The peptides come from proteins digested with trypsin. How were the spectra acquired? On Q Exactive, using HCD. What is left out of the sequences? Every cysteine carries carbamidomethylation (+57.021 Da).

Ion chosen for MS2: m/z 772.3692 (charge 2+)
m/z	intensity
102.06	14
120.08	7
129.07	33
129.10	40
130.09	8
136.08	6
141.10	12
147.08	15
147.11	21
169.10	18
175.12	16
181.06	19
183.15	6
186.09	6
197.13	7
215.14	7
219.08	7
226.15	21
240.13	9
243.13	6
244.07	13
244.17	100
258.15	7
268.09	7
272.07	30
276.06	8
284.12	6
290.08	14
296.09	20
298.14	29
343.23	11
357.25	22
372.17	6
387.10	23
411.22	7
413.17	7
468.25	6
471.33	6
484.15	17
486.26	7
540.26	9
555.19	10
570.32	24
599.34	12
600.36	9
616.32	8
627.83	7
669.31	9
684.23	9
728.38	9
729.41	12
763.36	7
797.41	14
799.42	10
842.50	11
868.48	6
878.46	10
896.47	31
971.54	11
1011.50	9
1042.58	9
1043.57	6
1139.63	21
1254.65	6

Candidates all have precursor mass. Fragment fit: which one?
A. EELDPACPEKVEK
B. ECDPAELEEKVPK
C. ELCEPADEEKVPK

B; ECDPAELEEKVPK. b and y ions matched to peaks: 3 for A, 14 for B and 7 for C.

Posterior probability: 99%
Fragment annotation:
y(1) 147.11
y(2) 244.17
y(3) 343.23
y(4) 471.33
y(5) 600.36
y(6) 729.41
y(7) 842.50
y(8) 971.54
y(9) 1042.58
y(10) 1139.63
y(10)++ 570.32
y(11) 1254.65
y(11)++ 627.83
b(2) 290.08
y(1)-H2O 129.10
y(1)-NH3 130.09
y(2)-H2O 226.15
b(2)-H2O 272.07
b(3)-H2O 387.10
b(4)-H2O 484.15
b(5)-H2O 555.19
b(6)-H2O 684.23
a(1) 102.06
prec-H2O++ 763.36
int. PA-CO 141.10
int. PA 169.10
int. VP 197.13
int. EL-CO 215.14
int. EK-H2O 240.13
int. EL 243.13
int. EK 258.15
int. CD 276.06
int. DPA 284.12
int. PAE 298.14
int. ELE 372.17
int. PAEL 411.22
int. DPAE 413.17
int. PAELE 540.26
int. PAELEE 669.31